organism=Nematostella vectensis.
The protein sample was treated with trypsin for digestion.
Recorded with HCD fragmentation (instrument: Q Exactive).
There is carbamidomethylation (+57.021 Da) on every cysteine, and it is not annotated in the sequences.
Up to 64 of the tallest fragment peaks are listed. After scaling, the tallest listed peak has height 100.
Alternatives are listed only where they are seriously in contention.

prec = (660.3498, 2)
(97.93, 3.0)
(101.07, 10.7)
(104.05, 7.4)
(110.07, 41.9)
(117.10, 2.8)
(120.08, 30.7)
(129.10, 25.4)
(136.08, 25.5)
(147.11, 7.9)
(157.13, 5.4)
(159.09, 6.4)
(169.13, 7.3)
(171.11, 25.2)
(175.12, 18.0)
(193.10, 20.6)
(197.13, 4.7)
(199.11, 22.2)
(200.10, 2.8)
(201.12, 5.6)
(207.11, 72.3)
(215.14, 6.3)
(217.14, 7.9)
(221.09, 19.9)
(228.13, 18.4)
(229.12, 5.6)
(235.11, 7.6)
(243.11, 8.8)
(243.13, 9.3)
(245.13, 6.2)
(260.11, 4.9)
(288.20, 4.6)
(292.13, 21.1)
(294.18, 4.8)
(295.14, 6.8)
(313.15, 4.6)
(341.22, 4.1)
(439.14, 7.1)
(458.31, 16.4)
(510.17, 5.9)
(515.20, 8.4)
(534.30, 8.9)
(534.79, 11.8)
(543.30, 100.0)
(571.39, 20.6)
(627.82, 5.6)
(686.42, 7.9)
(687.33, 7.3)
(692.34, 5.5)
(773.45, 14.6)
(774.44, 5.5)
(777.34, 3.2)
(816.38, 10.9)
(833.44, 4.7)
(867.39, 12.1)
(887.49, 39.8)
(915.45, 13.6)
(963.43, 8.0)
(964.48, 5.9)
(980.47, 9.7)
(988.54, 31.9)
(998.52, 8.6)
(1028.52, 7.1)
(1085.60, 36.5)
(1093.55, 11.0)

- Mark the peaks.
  [(175.12, "y1"), (288.20, "y2"), (458.31, "y4"), (571.39, "y5"), (686.42, "y6"), (773.45, "y7"), (887.49, "y8"), (988.54, "y9"), (1085.60, "y10"), (543.30, "y10^2"), (235.11, "b2"), (534.30, "y10-H2O^2"), (534.79, "y10-NH3^2"), (207.11, "a2"), (171.11, "internal-IG"), (199.11, "internal-PT"), (201.12, "internal-DI-CO"), (229.12, "internal-DI"), (295.14, "internal-PTN-H2O"), (313.15, "internal-PTN"), (120.08, "immonium F")]

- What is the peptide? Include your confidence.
  SFPTNSDIGLLR (99%)

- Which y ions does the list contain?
  y1, y2, y4, y5, y6, y7, y8, y9 and y10.

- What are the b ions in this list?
  b2.